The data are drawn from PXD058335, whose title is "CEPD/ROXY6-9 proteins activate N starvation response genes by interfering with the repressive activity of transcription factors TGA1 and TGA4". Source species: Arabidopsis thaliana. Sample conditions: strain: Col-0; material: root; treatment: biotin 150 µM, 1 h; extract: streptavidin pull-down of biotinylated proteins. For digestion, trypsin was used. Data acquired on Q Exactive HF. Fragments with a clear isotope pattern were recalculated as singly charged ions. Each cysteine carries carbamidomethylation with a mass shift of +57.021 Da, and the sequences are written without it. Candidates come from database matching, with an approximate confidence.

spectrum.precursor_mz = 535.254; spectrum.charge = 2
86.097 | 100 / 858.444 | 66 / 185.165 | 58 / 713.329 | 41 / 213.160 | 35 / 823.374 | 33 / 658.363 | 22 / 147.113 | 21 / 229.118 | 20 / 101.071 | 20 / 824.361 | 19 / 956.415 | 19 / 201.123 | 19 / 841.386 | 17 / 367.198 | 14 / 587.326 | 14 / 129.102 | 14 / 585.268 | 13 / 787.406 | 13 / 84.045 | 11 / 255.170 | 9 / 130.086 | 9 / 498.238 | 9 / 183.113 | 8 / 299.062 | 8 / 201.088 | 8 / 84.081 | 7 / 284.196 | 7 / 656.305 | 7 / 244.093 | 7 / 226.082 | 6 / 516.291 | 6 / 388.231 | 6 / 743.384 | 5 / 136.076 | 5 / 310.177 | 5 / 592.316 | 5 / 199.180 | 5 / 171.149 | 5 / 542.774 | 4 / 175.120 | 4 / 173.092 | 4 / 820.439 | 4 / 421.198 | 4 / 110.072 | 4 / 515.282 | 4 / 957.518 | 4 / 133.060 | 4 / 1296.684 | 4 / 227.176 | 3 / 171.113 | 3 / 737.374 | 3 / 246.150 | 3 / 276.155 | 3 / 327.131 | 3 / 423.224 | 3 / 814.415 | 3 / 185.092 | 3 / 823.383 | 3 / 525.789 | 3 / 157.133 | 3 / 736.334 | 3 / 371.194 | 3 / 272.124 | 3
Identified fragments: {"147.113": "y1 +K", "310.177": "y2 +Y", "367.198": "y3 +G", "498.238": "y4 +M", "585.268": "y5 +S", "656.305": "y6 +A", "713.329": "y7 +G", "841.386": "y8 +Q", "421.198": "y8^2", "956.415": "y9 +D", "229.118": "b2 +LD", "129.102": "y1-H2O", "130.086": "y1-NH3", "823.374": "y8-H2O", "824.361": "y8-NH3", "201.123": "a2", "244.093": "internal DQ", "84.045": "imm Q-NH3", "84.081": "imm K-NH3", "86.097": "imm L/I", "101.071": "imm Q", "136.076": "imm Y"}
Proposed peptide: LDQGASMGYK (confidence 99%)
Modified residues: none; Elemental formula: C45H72N12O16S; Calculated mass: 1068.4910 Da; Explained intensity: 53%; Precursor neutral mass: 1068.493 Da; Residues the ladder does not order: none